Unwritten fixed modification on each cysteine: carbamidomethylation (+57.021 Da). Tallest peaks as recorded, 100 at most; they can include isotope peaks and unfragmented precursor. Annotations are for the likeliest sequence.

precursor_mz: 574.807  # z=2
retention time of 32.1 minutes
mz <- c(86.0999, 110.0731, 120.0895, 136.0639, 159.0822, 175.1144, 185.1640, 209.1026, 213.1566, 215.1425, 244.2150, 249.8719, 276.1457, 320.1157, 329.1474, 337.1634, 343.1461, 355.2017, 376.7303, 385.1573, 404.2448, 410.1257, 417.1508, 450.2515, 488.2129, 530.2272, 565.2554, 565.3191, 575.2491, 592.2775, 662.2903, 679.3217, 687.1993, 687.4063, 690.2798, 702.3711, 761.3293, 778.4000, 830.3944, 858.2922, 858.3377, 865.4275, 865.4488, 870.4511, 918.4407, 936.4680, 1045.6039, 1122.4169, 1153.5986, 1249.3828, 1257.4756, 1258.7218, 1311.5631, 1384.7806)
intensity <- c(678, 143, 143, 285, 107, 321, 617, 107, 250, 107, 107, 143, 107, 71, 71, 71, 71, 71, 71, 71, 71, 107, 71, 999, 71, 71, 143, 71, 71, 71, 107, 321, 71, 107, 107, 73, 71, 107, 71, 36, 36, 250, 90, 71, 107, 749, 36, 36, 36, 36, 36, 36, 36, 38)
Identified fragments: 175.1144 y1 +R | 450.2515 y4 +GFA | 565.2554 y5 +D | 679.3217 y6 +N | 778.4000 y7 +V | 865.4275 y8 +S | 936.4680 y9 +A | 213.1566 b2 +VI | 662.2903 y6-17 | 918.4407 y9-18 | 185.1640 a2 | 329.1474 internal VND | 86.0999 L/I immonium
Putative peptide: VIASVNDGFAR [very strong]
Modifications: none
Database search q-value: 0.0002
Precursor neutral mass: 1147.599 Da
Order not shown by the fragments: V1-I2, G8-A10

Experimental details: The digesting enzyme was trypsin.